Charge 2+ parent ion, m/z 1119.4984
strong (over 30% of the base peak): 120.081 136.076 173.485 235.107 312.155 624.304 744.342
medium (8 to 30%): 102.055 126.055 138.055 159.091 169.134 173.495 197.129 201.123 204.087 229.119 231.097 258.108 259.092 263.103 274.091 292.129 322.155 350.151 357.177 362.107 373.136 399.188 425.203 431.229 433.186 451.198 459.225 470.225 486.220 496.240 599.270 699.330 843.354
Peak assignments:
120.081 immonium F
136.076 immonium Y
159.091 immonium W
312.155 internal PVD
322.155 a2
350.151 b2
433.186 b3-H2O
451.198 b3
459.225 internal PVDF
624.304 y5
Assignment: YWTVGSDSAVTSSGDTPVDFF
Est. probability: 0.60
Lower-ranked matches: something else [0.40]
Observed mass: 2236.982 Da

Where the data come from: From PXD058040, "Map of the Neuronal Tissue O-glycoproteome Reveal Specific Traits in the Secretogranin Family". The sample was prepared from Homo sapiens. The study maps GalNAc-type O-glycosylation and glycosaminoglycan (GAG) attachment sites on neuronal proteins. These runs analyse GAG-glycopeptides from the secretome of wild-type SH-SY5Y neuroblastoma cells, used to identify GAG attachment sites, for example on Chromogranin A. Digest: trypsin. Measured on Orbitrap Fusion (HCD).